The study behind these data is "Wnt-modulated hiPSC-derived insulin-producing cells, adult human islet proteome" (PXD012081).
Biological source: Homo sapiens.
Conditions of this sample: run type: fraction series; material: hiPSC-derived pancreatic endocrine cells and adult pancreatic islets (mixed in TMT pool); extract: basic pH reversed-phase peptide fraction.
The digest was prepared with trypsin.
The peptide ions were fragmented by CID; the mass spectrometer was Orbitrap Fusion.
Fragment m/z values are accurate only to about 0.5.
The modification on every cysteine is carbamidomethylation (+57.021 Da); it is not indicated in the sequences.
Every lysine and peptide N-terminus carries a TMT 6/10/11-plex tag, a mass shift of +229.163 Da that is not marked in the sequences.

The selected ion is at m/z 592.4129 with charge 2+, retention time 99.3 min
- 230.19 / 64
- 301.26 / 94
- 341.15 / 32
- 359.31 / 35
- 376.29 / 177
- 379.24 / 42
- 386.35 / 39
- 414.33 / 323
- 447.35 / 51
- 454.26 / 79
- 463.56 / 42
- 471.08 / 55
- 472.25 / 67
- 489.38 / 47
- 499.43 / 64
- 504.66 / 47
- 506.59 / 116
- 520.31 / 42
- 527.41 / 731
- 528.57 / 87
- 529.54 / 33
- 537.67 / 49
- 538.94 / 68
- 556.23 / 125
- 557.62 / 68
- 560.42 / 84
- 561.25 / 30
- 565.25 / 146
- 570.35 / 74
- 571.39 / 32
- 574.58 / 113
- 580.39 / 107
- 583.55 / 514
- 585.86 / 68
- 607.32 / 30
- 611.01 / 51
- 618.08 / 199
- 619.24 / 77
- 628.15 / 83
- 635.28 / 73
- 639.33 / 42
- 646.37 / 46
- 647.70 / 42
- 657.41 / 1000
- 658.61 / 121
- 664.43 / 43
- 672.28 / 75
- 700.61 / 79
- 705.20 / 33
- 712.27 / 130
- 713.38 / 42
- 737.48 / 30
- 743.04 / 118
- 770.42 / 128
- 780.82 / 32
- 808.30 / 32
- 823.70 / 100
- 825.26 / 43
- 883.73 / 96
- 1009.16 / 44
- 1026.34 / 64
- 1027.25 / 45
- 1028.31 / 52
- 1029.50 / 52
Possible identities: {"ALIPLAK": "tentative, 45%", "ALIPIAK": "tentative, 45%", "AILPALK": "doubtful, 5%"}
Labelled peaks, assuming the first: 376.29: y1, 447.35: y2, 560.42: y3, 657.41: y4, 770.42: y5, 883.73: y6, 301.26: b1, 414.33: b2, 527.41: b3, 737.48: b5, 359.31: y1-NH3, 386.35: a2, 499.43: a3, 583.55: parent-H2O++, 528.57: b3 isotope, 561.25: y3 isotope, 658.61: y4 isotope